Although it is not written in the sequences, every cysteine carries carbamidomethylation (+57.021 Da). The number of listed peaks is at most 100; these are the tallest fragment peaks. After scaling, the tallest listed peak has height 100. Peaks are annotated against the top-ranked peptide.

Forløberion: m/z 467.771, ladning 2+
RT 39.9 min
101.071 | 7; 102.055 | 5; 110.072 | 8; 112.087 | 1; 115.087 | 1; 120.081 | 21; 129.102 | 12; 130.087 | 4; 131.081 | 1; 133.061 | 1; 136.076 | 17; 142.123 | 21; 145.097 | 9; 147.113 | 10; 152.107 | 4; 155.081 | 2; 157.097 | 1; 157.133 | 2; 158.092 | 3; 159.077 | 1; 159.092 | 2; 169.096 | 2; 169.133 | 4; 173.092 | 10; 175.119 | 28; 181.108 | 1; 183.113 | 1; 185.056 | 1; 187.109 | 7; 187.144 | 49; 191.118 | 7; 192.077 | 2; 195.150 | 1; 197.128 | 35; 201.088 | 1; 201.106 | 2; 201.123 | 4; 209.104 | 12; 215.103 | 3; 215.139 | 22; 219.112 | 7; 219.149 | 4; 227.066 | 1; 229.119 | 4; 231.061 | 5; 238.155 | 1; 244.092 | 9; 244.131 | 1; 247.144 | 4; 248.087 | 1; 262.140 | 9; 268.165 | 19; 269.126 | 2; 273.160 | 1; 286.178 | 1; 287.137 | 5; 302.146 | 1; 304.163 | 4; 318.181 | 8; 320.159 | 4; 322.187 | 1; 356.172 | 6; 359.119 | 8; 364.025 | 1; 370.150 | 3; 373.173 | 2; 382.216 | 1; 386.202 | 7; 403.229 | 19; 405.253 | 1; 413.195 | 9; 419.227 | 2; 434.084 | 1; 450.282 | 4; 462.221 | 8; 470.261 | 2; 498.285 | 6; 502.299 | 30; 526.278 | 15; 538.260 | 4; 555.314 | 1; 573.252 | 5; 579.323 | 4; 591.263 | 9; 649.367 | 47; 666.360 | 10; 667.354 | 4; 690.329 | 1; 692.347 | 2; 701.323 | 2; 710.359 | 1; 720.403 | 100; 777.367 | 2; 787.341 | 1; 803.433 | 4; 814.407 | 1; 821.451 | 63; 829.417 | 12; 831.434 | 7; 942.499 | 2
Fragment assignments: 175.119 -> y1 +R; 304.163 -> y2 +E; 403.229 -> y3 +V; 502.299 -> y4 +V; 649.367 -> y5 +F; 720.403 -> y6 +A; 821.451 -> y7 +T; 215.139 -> b2 +IT; 286.178 -> b3 +A; 158.092 -> y1-NH3; 287.137 -> y2-NH3; 386.202 -> y3-NH3; 803.433 -> y7-H2O; 197.128 -> b2-H2O; 268.165 -> b3-H2O; 187.144 -> a2; 145.097 -> internal TA-CO; 155.081 -> internal TA-H2O; 173.092 -> internal TA; 191.118 -> internal AF-CO; 201.123 -> internal VE-CO; 219.112 -> internal AF; 219.149 -> internal FV-CO; 229.119 -> internal VE; 247.144 -> internal FV; 318.181 -> internal AFV; 320.159 -> internal TAF; 419.227 -> internal TAFV; 102.055 -> immonium E; 112.087 -> immonium R-NH3; 120.081 -> immonium F
Candidate: ITAFVVER
Match confidence: confident
Modified residues: none
Chemical formula: C43H71N11O12
Theoretical neutral mass: 933.5284 Da
Matched intensity: 64%
Bond coverage: 7 of 7
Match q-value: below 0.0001
Taxon: Homo sapiens
Observed mass: 933.527 Da
Order not shown by the fragments: none

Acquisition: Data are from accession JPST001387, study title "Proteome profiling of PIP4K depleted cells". The sample under study is from Homo sapiens. Digestion of the proteins employed trypsin. Analysis was carried out on Q Exactive.